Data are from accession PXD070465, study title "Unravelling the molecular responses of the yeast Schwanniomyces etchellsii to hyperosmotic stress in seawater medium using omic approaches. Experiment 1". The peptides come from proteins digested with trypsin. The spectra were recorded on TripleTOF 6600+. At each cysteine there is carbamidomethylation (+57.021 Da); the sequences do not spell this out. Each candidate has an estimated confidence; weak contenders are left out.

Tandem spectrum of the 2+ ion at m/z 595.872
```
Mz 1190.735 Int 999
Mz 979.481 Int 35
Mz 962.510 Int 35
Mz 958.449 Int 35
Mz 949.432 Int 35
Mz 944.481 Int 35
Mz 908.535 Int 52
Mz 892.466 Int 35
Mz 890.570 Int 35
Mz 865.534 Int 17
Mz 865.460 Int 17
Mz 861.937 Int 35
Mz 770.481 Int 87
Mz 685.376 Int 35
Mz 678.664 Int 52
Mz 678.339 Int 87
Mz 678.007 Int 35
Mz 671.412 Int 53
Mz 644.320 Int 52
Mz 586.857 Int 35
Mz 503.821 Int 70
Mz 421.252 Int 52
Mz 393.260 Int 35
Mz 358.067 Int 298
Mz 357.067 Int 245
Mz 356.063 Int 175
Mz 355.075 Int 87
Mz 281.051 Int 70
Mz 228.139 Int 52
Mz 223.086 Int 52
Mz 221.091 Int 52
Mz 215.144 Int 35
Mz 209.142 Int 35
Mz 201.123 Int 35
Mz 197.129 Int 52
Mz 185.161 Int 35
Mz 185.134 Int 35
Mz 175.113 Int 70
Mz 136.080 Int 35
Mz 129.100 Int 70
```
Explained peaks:
671.412 y6+
770.481 y7+ +V
421.252 b4+
129.100 y1-H2O+
393.260 a4+
586.857 p-H2O++
Possible peptides:
1. IAVHVTIRGPK [probable, 90%]
Chemical formula: C54H95N17O13
Cleavages seen: 2 of 10
Precursor neutral mass: 1189.729 Da
Residues whose order the peaks leave open: I1-H4, T6-K11